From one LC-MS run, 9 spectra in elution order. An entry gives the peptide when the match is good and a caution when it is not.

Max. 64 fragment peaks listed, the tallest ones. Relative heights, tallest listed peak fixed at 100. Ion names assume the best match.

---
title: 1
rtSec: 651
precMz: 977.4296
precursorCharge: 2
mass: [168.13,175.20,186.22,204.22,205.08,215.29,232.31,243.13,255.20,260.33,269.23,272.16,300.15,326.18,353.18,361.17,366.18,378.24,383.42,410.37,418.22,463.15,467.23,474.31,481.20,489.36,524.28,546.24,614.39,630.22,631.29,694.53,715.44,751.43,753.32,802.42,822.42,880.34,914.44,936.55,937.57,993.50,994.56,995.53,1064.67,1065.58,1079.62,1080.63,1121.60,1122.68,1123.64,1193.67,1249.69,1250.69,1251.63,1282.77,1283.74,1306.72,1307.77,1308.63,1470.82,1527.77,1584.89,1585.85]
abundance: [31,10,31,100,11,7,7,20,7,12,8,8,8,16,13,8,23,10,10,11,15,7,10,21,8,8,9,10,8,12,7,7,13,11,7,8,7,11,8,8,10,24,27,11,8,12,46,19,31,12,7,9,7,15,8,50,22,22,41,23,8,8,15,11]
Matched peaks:
* 186.22 = b3
* 168.13 = b3-H2O
* 1121.60 = y15
* 993.50 = y13
* 1306.72 = y18
* 474.31 = y6
* 243.13 = b4
* 353.18 = b6-H2O
* 1122.68 = y15 13C
* 630.22 = b9-H2O
* 410.37 = b7-H2O
* 751.43 = y9
* 467.23 = b8-H2O
* 175.20 = y1
* 936.55 = y12
* 300.15 = b5
* 1064.67 = y14
* 232.31 = y2
* 822.42 = y10
* 694.53 = y8
* 1249.69 = y17
Top hit: GAGGGAGGYGGAGAGGGAGGYGGAGGR
Assignment confidence: 99%
Chemical formula: C78H116N30O30
Cleavages seen: 15 of 26
Stretches of unproven order: G1-G3, A6-Y9, G11-A12, G20-Y21, G22-G25

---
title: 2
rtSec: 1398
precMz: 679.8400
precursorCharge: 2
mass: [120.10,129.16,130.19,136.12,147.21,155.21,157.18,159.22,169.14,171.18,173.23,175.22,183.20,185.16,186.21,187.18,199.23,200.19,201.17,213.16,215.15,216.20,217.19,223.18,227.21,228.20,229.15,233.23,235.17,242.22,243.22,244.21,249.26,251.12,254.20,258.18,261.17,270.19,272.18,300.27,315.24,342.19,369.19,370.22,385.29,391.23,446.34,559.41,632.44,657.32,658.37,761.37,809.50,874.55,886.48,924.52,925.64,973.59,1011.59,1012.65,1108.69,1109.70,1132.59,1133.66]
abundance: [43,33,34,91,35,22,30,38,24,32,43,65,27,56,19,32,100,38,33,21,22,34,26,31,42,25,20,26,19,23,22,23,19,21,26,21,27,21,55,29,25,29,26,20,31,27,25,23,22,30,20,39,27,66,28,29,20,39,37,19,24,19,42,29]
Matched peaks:
* 199.23 = a2
* 175.22 = y1
* 1132.59 = y10
* 227.21 = b2
* 385.29 = y3
* 157.18 = y1-H2O
* 657.32 = y6
* 1133.66 = y10 13C
* 342.19 = b3
* 886.48 = y8
* 559.41 = a5
* 270.19 = y2-H2O
Top hit: IIDMNDSANPIR
Assignment confidence: 80%

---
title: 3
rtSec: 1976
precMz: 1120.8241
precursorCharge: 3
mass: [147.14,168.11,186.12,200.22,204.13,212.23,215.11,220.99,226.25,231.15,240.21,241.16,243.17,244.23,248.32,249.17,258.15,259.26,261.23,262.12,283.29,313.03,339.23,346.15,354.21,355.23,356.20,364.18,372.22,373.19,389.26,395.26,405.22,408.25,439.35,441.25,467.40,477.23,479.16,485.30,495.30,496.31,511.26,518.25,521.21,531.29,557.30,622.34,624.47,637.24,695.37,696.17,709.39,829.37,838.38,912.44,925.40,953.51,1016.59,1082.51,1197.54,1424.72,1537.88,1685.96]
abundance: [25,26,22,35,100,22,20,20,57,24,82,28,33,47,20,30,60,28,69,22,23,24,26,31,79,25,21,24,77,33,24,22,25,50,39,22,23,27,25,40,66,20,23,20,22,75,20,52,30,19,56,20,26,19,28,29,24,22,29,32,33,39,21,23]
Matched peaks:
* 240.21 = b2-H2O
* 354.21 = b3-H2O
* 372.22 = b3
* 261.23 = y2
* 495.30 = y4
* 258.15 = b2
* 695.37 = y6
* 622.34 = b5
* 408.25 = y3
* 485.30 = b4
* 1424.72 = y12
* 243.17 = y2-H2O
* 1197.54 = y10
* 1082.51 = y9
* 624.47 = y5
* 1016.59 = b17-H2O 2+
* 838.38 = b14 2+
* 477.23 = y8 2+ or y4-H2O
* 709.39 = b6
* 147.14 = y1
* 953.51 = y8
* 1537.88 = y13
* 496.31 = y4 13C
* 248.32 = y4 2+
* 696.17 = y6 13C
* 829.37 = b14-H2O 2+
Top hit: EQNIHSGEQEEHQEFINLDEEEAESFNK picked at isotope +1
Assignment confidence: 98%
Chemical formula: C141H207N39O57
Cleavages seen: 17 of 27
Stretches of unproven order: E1-Q2, G7-E14, N17-L18

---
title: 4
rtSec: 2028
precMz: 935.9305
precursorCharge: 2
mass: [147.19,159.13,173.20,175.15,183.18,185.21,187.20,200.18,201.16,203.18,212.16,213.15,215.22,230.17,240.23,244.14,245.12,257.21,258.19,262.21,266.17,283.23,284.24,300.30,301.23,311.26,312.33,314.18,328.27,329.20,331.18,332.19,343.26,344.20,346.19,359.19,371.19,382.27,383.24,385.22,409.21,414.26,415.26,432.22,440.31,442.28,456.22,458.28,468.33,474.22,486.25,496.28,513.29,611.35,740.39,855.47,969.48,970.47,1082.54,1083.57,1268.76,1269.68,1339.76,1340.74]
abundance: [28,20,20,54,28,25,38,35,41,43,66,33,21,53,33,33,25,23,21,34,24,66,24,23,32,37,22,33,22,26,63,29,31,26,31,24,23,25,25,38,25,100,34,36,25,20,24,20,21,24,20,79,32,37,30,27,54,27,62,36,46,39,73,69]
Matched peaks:
* 414.26 = b4-H2O
* 496.28 = y4
* 1339.76 = y12
* 1340.74 = y12 13C
* 331.18 = b3
* 1082.54 = y9
* 175.15 = a2
* 969.48 = y8
* 1268.76 = y11
* 203.18 = b2
* 1269.68 = y11 13C
* 611.35 = y5
* 1083.57 = y9 13C
* 432.22 = b4
* 415.26 = b4-H2O 13C
* 262.21 = y2
* 314.18 = b3-NH3
* 513.29 = b5-H2O
* 740.39 = y6
* 147.19 = y1
* 855.47 = y7
* 970.47 = y8 13C
* 409.21 = y3
* 185.21 = b2-H2O
Top hit: MAQTVASVINDEDSFDK picked at isotope +1
Assignment confidence: 99%
Chemical formula: C78H124N20O31S
Cleavages seen: 14 of 16
Stretches of unproven order: M1-A2, S7-V8

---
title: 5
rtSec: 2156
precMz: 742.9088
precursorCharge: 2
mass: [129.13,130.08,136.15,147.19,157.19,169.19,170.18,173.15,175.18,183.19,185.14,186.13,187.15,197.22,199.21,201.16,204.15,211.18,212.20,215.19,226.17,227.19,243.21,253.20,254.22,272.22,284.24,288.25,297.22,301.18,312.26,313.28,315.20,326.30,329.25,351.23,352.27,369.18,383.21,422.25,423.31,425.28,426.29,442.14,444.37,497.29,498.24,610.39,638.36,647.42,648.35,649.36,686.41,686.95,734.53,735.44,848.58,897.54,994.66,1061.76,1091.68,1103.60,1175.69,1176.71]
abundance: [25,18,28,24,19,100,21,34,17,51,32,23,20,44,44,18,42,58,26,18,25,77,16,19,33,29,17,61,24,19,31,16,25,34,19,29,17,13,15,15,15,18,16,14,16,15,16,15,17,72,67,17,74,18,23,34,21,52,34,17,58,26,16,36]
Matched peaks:
* 686.41 = y15 2+
* 647.42 = y7
* 211.18 = b2
* 183.19 = a2
* 204.15 = y2
* 351.23 = y3
* 129.13 = y1-H2O
* 147.19 = y1
* 425.28 = b4
* 638.36 = b7
* 1175.69 = y13
* 422.25 = y4
* 610.39 = a7
Top hit: IPVN[Deamidated]GGVLSPGAAFGK
Assignment confidence: 85%
Chemical formula: C68H109N17O20
Cleavages seen: 10 of 15
Stretches of unproven order: G5-V7, L8-S9, P10-A12

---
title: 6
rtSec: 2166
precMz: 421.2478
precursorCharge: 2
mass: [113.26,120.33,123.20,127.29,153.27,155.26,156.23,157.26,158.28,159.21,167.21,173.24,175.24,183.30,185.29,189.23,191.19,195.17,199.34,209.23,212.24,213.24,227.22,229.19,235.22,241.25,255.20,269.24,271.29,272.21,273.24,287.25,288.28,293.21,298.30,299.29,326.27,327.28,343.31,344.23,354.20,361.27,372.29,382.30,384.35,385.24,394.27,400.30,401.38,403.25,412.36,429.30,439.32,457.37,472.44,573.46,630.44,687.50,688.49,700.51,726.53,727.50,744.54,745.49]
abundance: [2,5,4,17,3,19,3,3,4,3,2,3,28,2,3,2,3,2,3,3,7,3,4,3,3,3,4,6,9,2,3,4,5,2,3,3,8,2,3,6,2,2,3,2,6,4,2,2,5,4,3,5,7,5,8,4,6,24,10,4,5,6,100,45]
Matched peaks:
* 744.54 = y8
* 745.49 = y8 13C
* 175.24 = y1
* 687.50 = y7
* 155.26 = b2
* 127.29 = a2
* 688.49 = y7 13C
* 271.29 = y2-NH3
* 472.44 = y4
* 212.24 = b3
* 269.24 = b4
* 630.44 = y6
* 727.50 = y8-NH3
* 384.35 = y3-NH3
* 288.28 = y2
* 401.38 = y3
* 726.53 = y8-H2O
* 573.46 = y5
Top hit: PGGGTALLR
Assignment confidence: 99%
Chemical formula: C36H64N12O11
Cleavages seen: 8 of 8
Stretches of unproven order: none

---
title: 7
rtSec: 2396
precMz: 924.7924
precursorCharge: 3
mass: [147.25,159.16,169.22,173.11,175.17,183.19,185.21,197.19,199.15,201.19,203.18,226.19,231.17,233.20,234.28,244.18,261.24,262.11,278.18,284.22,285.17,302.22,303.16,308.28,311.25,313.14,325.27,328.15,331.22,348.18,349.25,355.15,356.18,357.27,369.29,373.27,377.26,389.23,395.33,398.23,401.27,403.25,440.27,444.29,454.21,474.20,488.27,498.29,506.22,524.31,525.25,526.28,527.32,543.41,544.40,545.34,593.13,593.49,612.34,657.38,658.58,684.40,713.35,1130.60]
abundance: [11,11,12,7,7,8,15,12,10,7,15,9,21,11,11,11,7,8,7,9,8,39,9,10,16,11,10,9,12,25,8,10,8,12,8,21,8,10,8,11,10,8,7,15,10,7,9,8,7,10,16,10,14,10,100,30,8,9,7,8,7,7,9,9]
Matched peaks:
* 544.40 = y5
* 302.22 = b3
* 545.34 = y5 13C
* 348.18 = y3
* 231.17 = b2
* 373.27 = a4
* 525.25 = b6-H2O
* 203.18 = a2
* 444.29 = a5
* 527.32 = y5-NH3
* 331.22 = y3-NH3
* 147.25 = y1
* 234.28 = y2
* 543.41 = b6
* 401.27 = b4
* 454.21 = b5-H2O
* 284.22 = b3-H2O
* 1130.60 = y10
* 657.38 = y6
* 684.40 = b14-H2O 2+
* 201.19 = b4 2+
Top hit: TEAVAAMSTPPLSESVATENELPVNSK
Assignment confidence: 90%
Chemical formula: C117H194N30O45S
Cleavages seen: 10 of 26
Stretches of unproven order: T1-E2, M7-A17, T18-E21, P23-V24

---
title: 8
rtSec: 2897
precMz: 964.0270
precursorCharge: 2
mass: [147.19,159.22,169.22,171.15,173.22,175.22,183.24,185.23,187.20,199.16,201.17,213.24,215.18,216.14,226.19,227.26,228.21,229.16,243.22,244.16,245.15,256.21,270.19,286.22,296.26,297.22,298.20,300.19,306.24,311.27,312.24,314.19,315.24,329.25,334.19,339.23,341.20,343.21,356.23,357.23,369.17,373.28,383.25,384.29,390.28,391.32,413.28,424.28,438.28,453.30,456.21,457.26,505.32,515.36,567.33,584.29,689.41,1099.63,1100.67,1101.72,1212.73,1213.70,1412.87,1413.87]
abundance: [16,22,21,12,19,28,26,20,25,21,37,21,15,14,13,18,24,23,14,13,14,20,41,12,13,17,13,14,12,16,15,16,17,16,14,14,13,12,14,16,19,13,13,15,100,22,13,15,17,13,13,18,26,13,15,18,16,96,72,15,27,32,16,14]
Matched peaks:
* 390.28 = y3
* 1099.63 = y10
* 1100.67 = y10 13C
* 270.19 = b3-H2O
* 201.17 = b2
* 175.22 = y1
* 1212.73 = y11
* 505.32 = y4
* 183.24 = b2-H2O
* 391.32 = y3 13C
* 173.22 = a2
* 584.29 = b6-H2O
* 689.41 = y6
* 1412.87 = y13
* 1413.87 = y13 13C
* 373.28 = y3-NH3
* 515.36 = b5
* 286.22 = y2-NH3
Top hit: ISSVQSIIPALELAN[Deamidated]SQR
Assignment confidence: 85%
Chemical formula: C83H143N23O29
Cleavages seen: 8 of 17
Stretches of unproven order: I1-S2, S3-Q5, S6-I7, P9-E12, L13-A14, S16-Q17

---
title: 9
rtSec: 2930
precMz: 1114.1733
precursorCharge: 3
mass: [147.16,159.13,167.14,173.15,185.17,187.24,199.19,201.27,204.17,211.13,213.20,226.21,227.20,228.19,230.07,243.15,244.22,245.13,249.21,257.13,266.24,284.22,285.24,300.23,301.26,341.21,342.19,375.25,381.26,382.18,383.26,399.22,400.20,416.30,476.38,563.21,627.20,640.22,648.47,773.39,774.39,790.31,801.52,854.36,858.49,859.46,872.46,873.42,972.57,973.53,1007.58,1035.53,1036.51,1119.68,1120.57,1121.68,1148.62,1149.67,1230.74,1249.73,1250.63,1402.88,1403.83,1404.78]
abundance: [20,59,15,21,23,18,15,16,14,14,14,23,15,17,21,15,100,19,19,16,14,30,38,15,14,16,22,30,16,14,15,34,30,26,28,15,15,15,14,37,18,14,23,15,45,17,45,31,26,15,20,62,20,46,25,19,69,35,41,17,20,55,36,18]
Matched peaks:
* 244.22 = y2
* 1148.62 = b10
* 1035.53 = b9
* 159.13 = immonium W
* 1402.88 = y13
* 1119.68 = y10
* 858.49 = y8
* 872.46 = b8
* 285.24 = b2
* 773.39 = b7
* 1403.83 = y13 13C
* 1149.67 = b10 13C
* 873.42 = b8 13C
* 375.25 = y3
* 476.38 = y4
* 972.57 = y9
* 1120.57 = y10 13C
* 226.21 = y2-H2O
* 801.52 = y7
* 342.19 = b3
* 1036.51 = b9 13C
* 147.16 = y1
* 1007.58 = a9
* 774.39 = b7 13C
* 859.46 = y8 13C
* 257.13 = a2
* 854.36 = b8-H2O
* 973.53 = y9 13C
Top hit: FHGTTNDVYIWNDMNEPSVFNGPEVTMPK picked at isotope +1
Assignment confidence: 75%
Lower-ranked matches: FHGTTNDVYIWNDMNEPSVFN[Deamidated]GPEVTMPK [15%]
Deamidation and a 13C precursor both add about 1 Da.

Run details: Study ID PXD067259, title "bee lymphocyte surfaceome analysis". Species: Apis mellifera. The sample: material: hemocytes; extract: cell-surface tryptic shaving peptides. The digest was prepared with trypsin. Data were collected with HCD fragmentation on Orbitrap Exploris 240. Low-resolution MS/MS; allow 0.5 m/z on fragment masses.